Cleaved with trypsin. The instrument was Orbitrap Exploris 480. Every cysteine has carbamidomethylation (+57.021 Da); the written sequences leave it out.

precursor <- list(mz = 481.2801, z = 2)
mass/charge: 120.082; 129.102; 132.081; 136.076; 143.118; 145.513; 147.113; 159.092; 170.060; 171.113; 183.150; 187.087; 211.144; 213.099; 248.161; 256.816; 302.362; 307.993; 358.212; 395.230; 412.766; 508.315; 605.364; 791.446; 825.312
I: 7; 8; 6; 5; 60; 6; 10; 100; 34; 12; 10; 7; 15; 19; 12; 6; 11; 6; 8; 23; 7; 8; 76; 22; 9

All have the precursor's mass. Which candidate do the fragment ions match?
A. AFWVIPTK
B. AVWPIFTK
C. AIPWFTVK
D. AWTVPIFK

Chosen: B (AVWPIFTK). b and y ions matched: 2 for A, 7 for B, 1 for C and 1 for D.

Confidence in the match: 0.99
Annotated peaks: 120.082 is immonium F, 129.102 is y1-H2O, 143.118 is a2, 147.113 is y1, 159.092 is immonium W, 171.113 is b2, 183.150 is internal-PI-CO, 211.144 is internal-PI, 248.161 is y2, 358.212 is internal-PIF, 395.230 is y3, 508.315 is y4, 605.364 is y5, 791.446 is y6